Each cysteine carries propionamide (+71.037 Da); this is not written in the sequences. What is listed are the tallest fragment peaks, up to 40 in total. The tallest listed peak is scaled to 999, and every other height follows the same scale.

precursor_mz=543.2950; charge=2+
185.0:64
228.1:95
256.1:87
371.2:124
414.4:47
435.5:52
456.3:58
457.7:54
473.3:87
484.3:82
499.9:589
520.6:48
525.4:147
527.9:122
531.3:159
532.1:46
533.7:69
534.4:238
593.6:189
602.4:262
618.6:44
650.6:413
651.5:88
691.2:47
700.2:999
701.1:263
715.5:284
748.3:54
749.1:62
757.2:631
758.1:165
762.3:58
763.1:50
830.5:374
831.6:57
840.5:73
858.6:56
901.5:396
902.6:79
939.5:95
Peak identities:
ion	m/z
b2	185.0
a3 or y2-H2O	228.1
b3	256.1
b4	371.2
y4	473.3
b5	484.3
y9 2+	499.9
prec-H2O 2+	534.4
y5	602.4
y6	715.5
y7	830.5
y7 13C	831.6
b8	840.5
y8	901.5
y8 13C	902.6
b9	939.5
Proposed peptide: SPADLENIVK
Est. probability: 99%
Modified residues: none | Chemical formula: C47H80N12O17 | Calculated monoisotopic mass: 1084.5764 Da | Mass error: -0.9 ppm | Share of listed intensity explained: 43% | Bond coverage: 8 of 9 | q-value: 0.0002 | Neutral mass: 1084.575 Da | Order not shown by the fragments: N7-I8

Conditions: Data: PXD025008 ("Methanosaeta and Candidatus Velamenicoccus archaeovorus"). The sample: run type: fraction series; organism: Methanosaeta and Candidatus Velamenicoccus archaeovorus (enrichment culture); material: cells; medium: methanogenic medium with limonene as carbon source; extract: 10 000 S pellet (10kS cells); fraction: gel slice 02. Enzyme: trypsin. The measurements used LTQ Orbitrap Velos as the mass spectrometer and CID for fragmentation. MS2 resolution: low (0.5 m/z tolerance).